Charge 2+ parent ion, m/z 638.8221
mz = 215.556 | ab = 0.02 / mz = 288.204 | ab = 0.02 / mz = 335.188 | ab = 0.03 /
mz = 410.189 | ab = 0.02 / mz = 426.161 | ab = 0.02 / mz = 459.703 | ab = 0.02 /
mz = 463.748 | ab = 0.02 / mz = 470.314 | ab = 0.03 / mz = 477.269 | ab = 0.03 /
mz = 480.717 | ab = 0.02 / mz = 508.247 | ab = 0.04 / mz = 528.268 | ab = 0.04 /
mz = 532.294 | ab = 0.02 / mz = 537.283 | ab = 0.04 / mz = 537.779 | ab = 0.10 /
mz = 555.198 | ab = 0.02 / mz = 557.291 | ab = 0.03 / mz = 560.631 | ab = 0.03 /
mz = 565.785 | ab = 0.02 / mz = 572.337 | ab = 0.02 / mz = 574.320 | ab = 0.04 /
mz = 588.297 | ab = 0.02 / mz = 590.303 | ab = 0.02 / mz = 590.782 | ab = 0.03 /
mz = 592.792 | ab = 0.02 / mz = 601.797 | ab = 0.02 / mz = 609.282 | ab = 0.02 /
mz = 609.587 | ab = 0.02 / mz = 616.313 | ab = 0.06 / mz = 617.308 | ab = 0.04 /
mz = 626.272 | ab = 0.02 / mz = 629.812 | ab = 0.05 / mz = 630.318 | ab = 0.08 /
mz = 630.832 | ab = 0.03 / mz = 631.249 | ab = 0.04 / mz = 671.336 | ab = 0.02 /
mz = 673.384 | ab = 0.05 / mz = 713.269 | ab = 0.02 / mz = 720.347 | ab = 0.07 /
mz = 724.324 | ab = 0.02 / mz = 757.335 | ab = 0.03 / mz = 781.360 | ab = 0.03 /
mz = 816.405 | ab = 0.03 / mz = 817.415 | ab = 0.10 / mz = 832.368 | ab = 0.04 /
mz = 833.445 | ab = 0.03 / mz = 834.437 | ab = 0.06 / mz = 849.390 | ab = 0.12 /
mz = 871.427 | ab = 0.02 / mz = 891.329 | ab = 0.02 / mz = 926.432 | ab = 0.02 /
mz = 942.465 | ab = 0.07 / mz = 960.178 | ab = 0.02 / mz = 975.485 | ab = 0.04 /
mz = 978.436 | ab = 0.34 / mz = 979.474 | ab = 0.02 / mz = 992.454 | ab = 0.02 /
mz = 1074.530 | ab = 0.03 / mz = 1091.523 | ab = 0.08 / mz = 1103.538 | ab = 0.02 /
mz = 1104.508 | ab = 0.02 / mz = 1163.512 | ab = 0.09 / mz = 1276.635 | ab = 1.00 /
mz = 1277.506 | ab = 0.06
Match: [+57.0215]-KLEENEAASTK (75%) or K[+57.0215]LEENEAASTK (15%)
The doubt is over which residue is modified.
Protein match: SUMO-activating enzyme subunit 2 (Uba2, Q9Z1F9) | Location: 611-621 | Taxon: Mus musculus
Ions assigned for the first candidate: {"1276.64": "precursor+", "978.44": "y9+", "849.39": "y8+", "1091.52": "y10+", "630.32": "precursor-NH3++", "942.47": "b8+", "720.35": "y7+", "629.81": "precursor-H2O++", "832.37": "y8-NH3+", "335.19": "y3+", "477.27": "y5+", "557.29": "b4+", "871.43": "b7+", "480.72": "y9-H2O++", "588.30": "y6-H2O+", "671.34": "b5+"}

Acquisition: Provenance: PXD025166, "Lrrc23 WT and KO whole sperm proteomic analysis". The origin of the sample is Mus musculus. Recorded for this sample: material: sperm; genotype: wild type; extract: urea lysate, trypsin digest. Digestion was done with trypsin. The instrument in this experiment was timsTOF Pro.